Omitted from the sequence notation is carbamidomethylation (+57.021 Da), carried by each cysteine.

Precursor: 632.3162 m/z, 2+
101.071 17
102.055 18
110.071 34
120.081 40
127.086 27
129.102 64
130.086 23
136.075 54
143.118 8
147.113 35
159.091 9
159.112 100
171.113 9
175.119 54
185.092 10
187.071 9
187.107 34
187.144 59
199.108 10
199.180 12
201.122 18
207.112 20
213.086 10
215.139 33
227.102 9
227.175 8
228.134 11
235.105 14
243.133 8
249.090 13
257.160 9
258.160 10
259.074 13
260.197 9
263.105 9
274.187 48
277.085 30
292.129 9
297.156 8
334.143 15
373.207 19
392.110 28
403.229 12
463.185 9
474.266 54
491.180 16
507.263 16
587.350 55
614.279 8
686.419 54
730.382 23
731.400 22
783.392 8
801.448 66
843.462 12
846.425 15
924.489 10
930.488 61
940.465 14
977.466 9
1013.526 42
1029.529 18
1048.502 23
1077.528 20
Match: SVM(+15.99)EDVIAEVR
How sure: 0.99
Chemical formula: C52H90N14O20S | Theoretical neutral mass: 1262.6177 Da | Intensity explained: 45% | Cleavages seen: 9 of 10 | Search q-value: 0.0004 | Species: Danio rerio
Ions assigned: 175.119 = y1, 274.187 = y2, 403.229 = y3, 474.266 = y4, 587.350 = y5, 686.419 = y6, 801.448 = y7, 930.488 = y8, 1077.528 = y9, 187.107 = b2, 334.143 = b3, 463.185 = b4, 257.160 = y2-NH3, 1013.526 = y9-CH4SO, 159.112 = a2, 392.110 = M(+15.99)ED internal, 491.180 = VM(+15.99)ED internal, 102.055 = Imm-E
Likely also present: AYGELGQLAADR (2+), giving 292.129 = b3, 730.382 = y7, 843.462 = y8, 1029.529 = y10

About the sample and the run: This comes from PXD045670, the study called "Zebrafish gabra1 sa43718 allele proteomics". The sample was obtained from Danio rerio. Sample conditions: material: whole brain homogenate. Proteins were digested with trypsin. Spectra were acquired on Q Exactive.